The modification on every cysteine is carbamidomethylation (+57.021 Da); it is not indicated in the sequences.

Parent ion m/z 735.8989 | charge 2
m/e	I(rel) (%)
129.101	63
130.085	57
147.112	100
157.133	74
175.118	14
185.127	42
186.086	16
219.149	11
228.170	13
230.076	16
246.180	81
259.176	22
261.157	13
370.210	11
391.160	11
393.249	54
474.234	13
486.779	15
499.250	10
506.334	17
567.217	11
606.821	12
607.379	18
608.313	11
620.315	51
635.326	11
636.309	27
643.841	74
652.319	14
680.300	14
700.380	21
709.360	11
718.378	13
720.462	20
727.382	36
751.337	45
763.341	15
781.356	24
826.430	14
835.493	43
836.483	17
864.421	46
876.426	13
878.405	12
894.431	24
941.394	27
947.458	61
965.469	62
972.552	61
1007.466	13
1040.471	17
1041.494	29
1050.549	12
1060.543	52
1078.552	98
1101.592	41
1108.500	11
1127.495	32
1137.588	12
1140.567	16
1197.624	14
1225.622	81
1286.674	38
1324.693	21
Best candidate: ALGQEHDITLFVK
Assignment confidence: 99%
Mods: none
Chemical formula: C67H107N17O20
Calculated mass: 1469.7878 Da
Precursor mass error: -3.1 ppm
Share of listed intensity explained: 75%
Cleavages seen: 11 of 12
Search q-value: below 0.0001
Protein's organism: Homo sapiens
Precursor neutral mass: 1469.783 Da
Identified fragments:
- y1-18, 129.101
- y1-17, 130.085
- y1, 147.112
- a2, 157.133
- b2, 185.127
- int GQ, 186.086
- y2-18, 228.170
- y2, 246.180
- b4, 370.210
- y3, 393.249
- b9-18^2, 474.234
- y8^2, 486.779
- b5, 499.250
- y4, 506.334
- y10-17^2, 606.821
- y5, 607.379
- a6, 608.313
- y11-17^2, 635.326
- b6, 636.309
- y11^2, 643.841
- y12^2, 700.380
- y6, 720.462
- p-17^2, 727.382
- b7, 751.337
- y7, 835.493
- b8, 864.421
- b9-18, 947.458
- b9, 965.469
- y8, 972.552
- b10-18, 1060.543
- b10, 1078.552
- y9, 1101.592
- a11, 1197.624
- b11, 1225.622
- y11, 1286.674
- b12, 1324.693

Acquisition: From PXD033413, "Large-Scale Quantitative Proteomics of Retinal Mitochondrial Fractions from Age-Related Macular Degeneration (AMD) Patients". The sample comes from Homo sapiens. Sample conditions: material: retinal pigment epithelium, organelle-enriched fraction; clinical group: no AMD (Minnesota Grading System stage 1). The proteins were cleaved with trypsin. Instrument for these spectra: Orbitrap Fusion Lumos.